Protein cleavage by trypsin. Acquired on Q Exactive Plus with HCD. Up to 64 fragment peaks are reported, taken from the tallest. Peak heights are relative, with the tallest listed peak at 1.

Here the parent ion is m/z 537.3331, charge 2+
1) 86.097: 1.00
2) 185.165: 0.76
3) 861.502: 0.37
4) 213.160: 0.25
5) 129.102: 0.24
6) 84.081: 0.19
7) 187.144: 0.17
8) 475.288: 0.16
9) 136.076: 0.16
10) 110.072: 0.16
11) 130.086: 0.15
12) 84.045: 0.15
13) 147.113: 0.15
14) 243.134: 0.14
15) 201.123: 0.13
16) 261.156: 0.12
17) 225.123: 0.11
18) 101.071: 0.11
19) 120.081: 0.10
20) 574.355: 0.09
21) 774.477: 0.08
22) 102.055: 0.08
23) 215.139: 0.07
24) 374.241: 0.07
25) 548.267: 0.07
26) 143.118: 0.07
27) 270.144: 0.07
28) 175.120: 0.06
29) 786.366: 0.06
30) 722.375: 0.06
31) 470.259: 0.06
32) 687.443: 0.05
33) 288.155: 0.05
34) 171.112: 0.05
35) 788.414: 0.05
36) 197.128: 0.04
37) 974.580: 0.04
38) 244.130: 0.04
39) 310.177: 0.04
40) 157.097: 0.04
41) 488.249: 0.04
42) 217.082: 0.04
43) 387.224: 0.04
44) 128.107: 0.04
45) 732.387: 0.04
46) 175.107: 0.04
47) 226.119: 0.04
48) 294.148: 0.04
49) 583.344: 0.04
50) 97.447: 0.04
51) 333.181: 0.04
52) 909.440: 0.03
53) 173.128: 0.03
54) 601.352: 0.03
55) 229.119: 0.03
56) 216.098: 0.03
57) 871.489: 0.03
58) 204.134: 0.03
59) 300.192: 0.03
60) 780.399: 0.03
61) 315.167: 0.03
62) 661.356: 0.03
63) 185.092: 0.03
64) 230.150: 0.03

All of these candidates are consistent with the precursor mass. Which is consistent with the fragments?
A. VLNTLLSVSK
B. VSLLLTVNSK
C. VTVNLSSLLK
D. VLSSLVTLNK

D; VLSSLVTLNK. Matched b and y ions stand at 5 for A, 4 for B, 5 for C and 12 for D.

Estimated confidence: 99%
Fragment matches: 84.081 [immonium K-NH3], 86.097 [immonium L/I], 129.102 [y1-H2O], 130.086 [y1-NH3], 147.113 [y1], 173.128 [internal LS-CO], 185.165 [a2], 187.144 [internal TL-CO], 197.128 [internal TL-H2O], 201.123 [internal LS], 213.160 [b2], 215.139 [internal TL], 244.130 [y2-NH3], 261.156 [y2], 270.144 [internal LSS-H2O], 288.155 [internal LSS], 300.192 [b3], 374.241 [y3], 387.224 [b4], 475.288 [y4], 574.355 [y5], 687.443 [y6], 774.477 [y7], 861.502 [y8], 974.580 [y9]